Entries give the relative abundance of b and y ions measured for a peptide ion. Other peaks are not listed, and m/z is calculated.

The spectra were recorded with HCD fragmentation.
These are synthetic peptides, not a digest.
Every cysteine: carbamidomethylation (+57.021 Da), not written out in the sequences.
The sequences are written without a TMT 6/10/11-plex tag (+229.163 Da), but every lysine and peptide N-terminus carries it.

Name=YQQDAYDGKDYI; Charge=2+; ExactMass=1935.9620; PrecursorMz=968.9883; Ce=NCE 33
393.234, 2500 (b1)
521.292, 1500 (b2)
649.351, 800 (b3)
764.378, 5601 (b4)
821.909, 10000 (b10²⁺)
824.472, 6299 (y5)
835.415, 1300 (b5)
903.441, 2000 (b11²⁺)
939.498, 1200 (y6)
998.478, 700 (b6)
1102.562, 800 (y7)
1113.505, 4900 (b7)
1173.599, 2600 (y8)
1288.626, 900 (y9)
1416.684, 500 (y10)
1544.743, 500 (y11)
END

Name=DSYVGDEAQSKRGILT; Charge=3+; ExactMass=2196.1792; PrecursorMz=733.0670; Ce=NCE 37
120.066, 200 (y1)
233.150, 900 (y2)
345.197, 5498 (b1)
432.229, 2200 (b2)
458.811, 400 (y6²⁺)
502.327, 500 (y7²⁺)
559.356, 600 (y5)
566.356, 200 (y8²⁺)
595.292, 5000 (b3)
601.875, 4700 (y9²⁺)
666.396, 10000 (y10²⁺)
694.361, 3501 (b4)
723.909, 700 (y11²⁺)
751.382, 1500 (b5)
752.420, 2000 (y12²⁺)
801.954, 1100 (y13²⁺)
819.922, 800 (b11²⁺)
866.409, 7700 (b6)
883.486, 1000 (y14²⁺)
927.002, 3000 (y15²⁺)
983.026, 300 (b14²⁺)
995.452, 2400 (b7)
1066.489, 800 (b8)
1194.548, 500 (b9)
END

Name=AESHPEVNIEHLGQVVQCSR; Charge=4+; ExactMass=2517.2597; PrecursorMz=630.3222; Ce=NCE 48
175.119, 2000 (y1)
262.151, 900 (y2)
301.207, 3000 (b1)
327.674, 3301 (b4²⁺)
376.200, 500 (b5²⁺)
422.182, 1400 (y3)
430.250, 9399 (b2)
440.722, 9199 (b6²⁺)
490.256, 3501 (b7²⁺)
517.282, 10000 (b3)
547.277, 6899 (b8²⁺)
548.284, 1100 (b13³⁺)
550.240, 2200 (y4)
603.819, 1000 (b9²⁺)
649.309, 3201 (y5)
654.341, 9702 (b4)
668.341, 800 (b10²⁺)
748.377, 1801 (y6)
876.436, 600 (y7)
880.436, 400 (b6)
933.457, 4700 (y8)
979.505, 200 (b7)
1046.541, 1700 (y9)
1093.548, 200 (b8)
1183.600, 600 (y10)
1312.643, 300 (y11)
END

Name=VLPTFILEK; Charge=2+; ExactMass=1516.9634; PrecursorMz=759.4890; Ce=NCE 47
329.239, 10000 (b1)
376.276, 2600 (y1)
442.323, 3201 (b2)
505.318, 1400 (y2)
539.375, 100 (b3)
618.402, 1400 (y3)
640.423, 600 (b4)
731.486, 400 (y4)
787.492, 400 (b5)
878.555, 300 (y5)
900.576, 100 (b6)
979.603, 100 (y6)
1076.655, 300 (y7)
END